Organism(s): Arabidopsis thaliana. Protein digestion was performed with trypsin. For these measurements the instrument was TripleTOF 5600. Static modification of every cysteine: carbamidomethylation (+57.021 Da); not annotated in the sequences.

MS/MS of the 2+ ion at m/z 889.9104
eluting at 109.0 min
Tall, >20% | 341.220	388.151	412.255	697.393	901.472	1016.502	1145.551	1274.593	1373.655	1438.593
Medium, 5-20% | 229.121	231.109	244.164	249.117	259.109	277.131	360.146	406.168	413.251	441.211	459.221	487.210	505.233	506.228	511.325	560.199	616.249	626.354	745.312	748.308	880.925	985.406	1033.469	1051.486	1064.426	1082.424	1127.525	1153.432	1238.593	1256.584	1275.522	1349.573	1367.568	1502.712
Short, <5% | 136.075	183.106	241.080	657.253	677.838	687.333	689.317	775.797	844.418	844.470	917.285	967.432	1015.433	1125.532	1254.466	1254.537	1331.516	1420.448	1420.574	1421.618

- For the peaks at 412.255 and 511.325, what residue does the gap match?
  Gap: 99.070 | Match: valine (V) | Residue mass: 99.068

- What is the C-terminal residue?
  Lysine, K.

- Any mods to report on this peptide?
  None.

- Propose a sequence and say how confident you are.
  EFEVEEDGFADVAPPK
How sure: confident, 99%
Next best: -

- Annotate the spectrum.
  y2 at 244.16 | b2-H2O at 259.11 | y3 at 341.22 | b3-H2O at 388.15 | b3 at 406.17 | y4 at 412.26 | b4-H2O at 487.21 | b4 at 505.23 | y5 at 511.33 | y6 at 626.35 | y13^2+ at 687.33 | y7 at 697.39 | b6-H2O at 745.31 | y8 at 844.47 | y9 at 901.47 | y10 at 1016.50 | b9-H2O at 1064.43 | b9 at 1082.42 | y11-H2O at 1127.53 | y11 at 1145.55 | y12-H2O at 1256.58 | y12 at 1274.59 | b12-H2O at 1349.57 | b12 at 1367.57 | y13 at 1373.66 | b13-H2O at 1420.57 | b13 at 1438.59 | y14 at 1502.71

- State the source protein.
  RNA-binding protein CP29B, chloroplastic (CP29B, Q9ZUU4), residues 68 to 83 (shared; other genes: 2).